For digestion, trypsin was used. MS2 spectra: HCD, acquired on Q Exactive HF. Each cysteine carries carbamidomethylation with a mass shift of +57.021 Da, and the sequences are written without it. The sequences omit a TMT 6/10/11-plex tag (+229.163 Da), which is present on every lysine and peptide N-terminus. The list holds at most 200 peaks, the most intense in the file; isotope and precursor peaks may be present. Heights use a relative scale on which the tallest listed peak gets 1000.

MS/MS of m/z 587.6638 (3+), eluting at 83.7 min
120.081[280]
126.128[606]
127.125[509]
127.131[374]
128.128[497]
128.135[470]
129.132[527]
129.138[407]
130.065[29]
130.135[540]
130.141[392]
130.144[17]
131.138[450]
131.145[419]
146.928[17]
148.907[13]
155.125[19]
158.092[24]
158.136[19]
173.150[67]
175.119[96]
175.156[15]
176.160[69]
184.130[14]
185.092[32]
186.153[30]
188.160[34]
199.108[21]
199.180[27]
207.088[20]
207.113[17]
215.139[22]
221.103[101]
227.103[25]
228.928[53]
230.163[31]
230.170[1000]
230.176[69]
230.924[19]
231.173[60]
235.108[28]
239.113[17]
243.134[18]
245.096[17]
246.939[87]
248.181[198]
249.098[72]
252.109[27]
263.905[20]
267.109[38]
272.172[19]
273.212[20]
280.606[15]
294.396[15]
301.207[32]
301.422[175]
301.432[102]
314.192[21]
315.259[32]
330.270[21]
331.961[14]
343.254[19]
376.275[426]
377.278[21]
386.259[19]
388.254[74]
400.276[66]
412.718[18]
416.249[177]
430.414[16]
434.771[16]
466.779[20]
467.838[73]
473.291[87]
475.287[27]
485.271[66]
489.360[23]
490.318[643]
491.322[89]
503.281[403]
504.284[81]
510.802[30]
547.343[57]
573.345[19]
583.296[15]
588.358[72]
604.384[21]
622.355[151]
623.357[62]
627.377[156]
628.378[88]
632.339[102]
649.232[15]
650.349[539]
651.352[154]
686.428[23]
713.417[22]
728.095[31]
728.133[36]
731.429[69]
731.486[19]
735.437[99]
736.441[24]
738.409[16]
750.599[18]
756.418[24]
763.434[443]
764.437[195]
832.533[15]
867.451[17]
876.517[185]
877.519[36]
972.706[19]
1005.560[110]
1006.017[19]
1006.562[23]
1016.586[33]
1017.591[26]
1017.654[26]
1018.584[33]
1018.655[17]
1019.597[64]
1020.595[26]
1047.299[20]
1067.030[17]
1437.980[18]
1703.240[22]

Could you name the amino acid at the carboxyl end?
Lysine, i.e. K.

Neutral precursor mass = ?
1759.970 Da, found by subtracting 1.00728 from the m/z and multiplying the difference by 3.

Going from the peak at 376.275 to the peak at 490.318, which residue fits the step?
Spacing 114.043 -> asparagine (N), residue mass 114.043.

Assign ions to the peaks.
[(376.275, "y1"), (490.318, "y2"), (627.377, "y3"), (314.192, "y3^2+"), (756.418, "y4"), (416.249, "b1"), (503.281, "b2"), (650.349, "b3"), (763.434, "b4"), (876.517, "b5"), (1005.560, "b6"), (473.291, "y2-NH3"), (738.409, "y4-H2O"), (867.451, "y5-H2O"), (485.271, "b2-H2O"), (632.339, "b3-H2O"), (388.254, "a1"), (475.287, "a2"), (622.355, "a3"), (735.437, "a4"), (207.113, "int SF-CO"), (215.139, "int LE-CO"), (235.108, "int SF"), (239.113, "int EH-CO"), (243.134, "int LE"), (249.098, "int EH-H2O"), (252.109, "int HN"), (267.109, "int EH"), (120.081, "F immonium"), (230.170, "intact tag"), (126.128, "reporter ion"), (127.125, "reporter ion"), (127.131, "reporter ion"), (128.128, "reporter ion"), (128.135, "reporter ion"), (129.132, "reporter ion"), (129.138, "reporter ion"), (130.135, "reporter ion"), (130.141, "reporter ion"), (130.144, "reporter ion"), (131.138, "reporter ion"), (131.145, "reporter ion"), (231.173, "intact tag isotope"), (377.278, "y1 isotope"), (491.322, "y2 isotope"), (504.284, "b2 isotope"), (623.357, "a3 isotope"), (628.378, "y3 isotope"), (651.352, "b3 isotope"), (736.441, "a4 isotope"), (764.437, "b4 isotope"), (877.519, "b5 isotope"), (1006.562, "b6 isotope")]

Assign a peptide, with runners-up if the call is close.
1. WSFLLEEHNK (confidence 99%)

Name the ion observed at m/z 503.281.
The signal at m/z 503.281 corresponds to b2, namely the first 2 residues (WS), charge 1+.